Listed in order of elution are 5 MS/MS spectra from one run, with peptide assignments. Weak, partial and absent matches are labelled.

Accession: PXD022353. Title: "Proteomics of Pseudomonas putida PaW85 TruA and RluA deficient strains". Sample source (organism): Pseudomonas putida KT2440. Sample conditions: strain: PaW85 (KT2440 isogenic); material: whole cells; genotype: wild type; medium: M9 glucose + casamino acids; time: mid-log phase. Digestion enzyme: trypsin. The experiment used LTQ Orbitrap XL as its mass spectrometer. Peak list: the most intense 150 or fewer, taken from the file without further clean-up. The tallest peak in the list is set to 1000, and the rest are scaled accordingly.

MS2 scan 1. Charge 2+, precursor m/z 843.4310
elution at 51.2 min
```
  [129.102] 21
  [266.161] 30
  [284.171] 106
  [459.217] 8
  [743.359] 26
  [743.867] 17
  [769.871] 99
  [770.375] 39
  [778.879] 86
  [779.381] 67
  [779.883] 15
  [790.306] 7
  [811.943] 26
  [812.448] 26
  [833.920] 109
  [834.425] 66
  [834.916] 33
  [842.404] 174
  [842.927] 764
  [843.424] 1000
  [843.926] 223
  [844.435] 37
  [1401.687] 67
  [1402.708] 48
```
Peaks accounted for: 284.171 (y2), 743.359 (y14++), 778.879 (y15++), 459.217 (b5), 1401.687 (b14), 769.871 (b15++), 129.102 (y1-H2O), 266.161 (y2-H2O), 833.920 (precursor-H2O++), 842.927 (precursor++), 743.867 (y14++ isotope), 770.375 (b15++ isotope), 779.381 (y15++ isotope), 779.883 (y15++ 2nd isotope), 834.425 (precursor-H2O++ isotope), 843.424 (precursor++ isotope), 843.926 (precursor++ 2nd isotope)
Best candidate: KAGSDDTDKVAEAIHK at M+1
Estimated confidence: 0.90
Modified residues: none
Theoretical neutral mass: 1683.8428 Da

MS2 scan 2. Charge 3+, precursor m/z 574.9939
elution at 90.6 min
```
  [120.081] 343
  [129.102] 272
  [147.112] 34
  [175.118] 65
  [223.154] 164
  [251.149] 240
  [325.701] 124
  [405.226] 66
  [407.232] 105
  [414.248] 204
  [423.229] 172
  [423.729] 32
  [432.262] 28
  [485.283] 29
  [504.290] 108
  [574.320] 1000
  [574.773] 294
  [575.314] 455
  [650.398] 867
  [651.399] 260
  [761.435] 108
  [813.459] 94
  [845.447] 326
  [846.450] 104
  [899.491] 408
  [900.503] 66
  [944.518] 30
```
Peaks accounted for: 147.112 (y1), 650.398 (y6), 325.701 (y6++), 432.262 (b4), 845.447 (b8), 423.229 (b8++), 944.518 (b9), 129.102 (y1-H2O), 761.435 (y7-NH3), 414.248 (b4-H2O), 223.154 (internal LH-CO), 251.149 (internal LH), 405.226 (internal PGLH), 504.290 (internal PGLHV), 120.081 (immonium F), 423.729 (b8++ isotope), 651.399 (y6 isotope), 846.450 (b8 isotope)
Best candidate: FGKVVQADVQPGLHVK at M+1
Estimated confidence: 0.90
Modified residues: none
Theoretical neutral mass: 1720.9624 Da

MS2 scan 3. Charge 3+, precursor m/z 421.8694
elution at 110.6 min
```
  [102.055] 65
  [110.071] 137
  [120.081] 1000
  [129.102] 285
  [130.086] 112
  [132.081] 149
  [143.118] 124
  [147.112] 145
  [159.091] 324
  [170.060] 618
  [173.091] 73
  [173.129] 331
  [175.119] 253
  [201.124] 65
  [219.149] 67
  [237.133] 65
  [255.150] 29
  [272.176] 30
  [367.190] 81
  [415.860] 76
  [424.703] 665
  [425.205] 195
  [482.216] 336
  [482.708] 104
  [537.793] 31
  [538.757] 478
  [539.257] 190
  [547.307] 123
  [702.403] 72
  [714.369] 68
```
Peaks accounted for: 175.119 (y1), 367.190 (y5++), 424.703 (y6++), 482.216 (y7++), 538.757 (y8++), 272.176 (a2), 415.860 (precursor-NH3+++), 102.055 (immonium E), 159.091 (immonium W), 425.205 (y6++ isotope), 539.257 (y8++ isotope)
Best candidate: WIDDRSWER at M+1
Estimated confidence: 0.99
Modified residues: none
Theoretical neutral mass: 1261.5840 Da

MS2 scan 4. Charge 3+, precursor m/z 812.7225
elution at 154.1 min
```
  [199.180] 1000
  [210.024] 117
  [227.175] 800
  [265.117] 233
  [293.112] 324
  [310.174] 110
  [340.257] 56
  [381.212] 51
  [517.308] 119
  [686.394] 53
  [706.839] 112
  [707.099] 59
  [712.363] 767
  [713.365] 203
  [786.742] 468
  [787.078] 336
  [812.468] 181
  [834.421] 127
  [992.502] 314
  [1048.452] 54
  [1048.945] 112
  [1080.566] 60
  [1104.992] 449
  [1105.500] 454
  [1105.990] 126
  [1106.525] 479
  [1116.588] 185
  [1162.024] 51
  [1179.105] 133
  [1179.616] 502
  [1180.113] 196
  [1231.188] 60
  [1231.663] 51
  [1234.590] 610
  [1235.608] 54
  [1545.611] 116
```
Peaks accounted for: 310.174 (y2), 381.212 (y3), 712.363 (y6), 1545.611 (y13), 1048.452 (y18++), 1104.992 (y19++), 227.175 (b2), 340.257 (b3), 1231.663 (b11-H2O), 199.180 (a2), 713.365 (y6 isotope), 1048.945 (y18++ isotope), 1105.500 (y19++ isotope)
Best candidate: ILLLNSHVEETDEDDPYAAYK at M+1
Estimated confidence: 0.90
Modified residues: none
Theoretical neutral mass: 2434.1540 Da

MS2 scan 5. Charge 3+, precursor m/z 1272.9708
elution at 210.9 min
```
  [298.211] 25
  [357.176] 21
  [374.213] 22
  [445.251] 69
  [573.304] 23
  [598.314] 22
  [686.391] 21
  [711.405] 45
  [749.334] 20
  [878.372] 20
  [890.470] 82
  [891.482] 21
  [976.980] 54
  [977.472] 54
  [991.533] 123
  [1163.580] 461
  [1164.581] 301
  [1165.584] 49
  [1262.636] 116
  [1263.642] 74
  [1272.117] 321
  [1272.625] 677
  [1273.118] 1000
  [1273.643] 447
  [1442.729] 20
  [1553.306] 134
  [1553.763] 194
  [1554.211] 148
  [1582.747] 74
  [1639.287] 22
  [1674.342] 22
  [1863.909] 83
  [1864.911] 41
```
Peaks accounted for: 749.334 (y9), 878.372 (y10), 1582.747 (y16), 1863.909 (y19), 357.176 (b4), 598.314 (b7), 711.405 (b8), 976.980 (b19++), 1553.763 (b30-H2O++), 1272.625 (precursor+++), 1864.911 (y19 isotope)
Best candidate: GALDIAGLPGKLADC[Carbamidomethyl]QEKDPALSELYLVEGDSAGGSAK at M+1
Estimated confidence: 0.60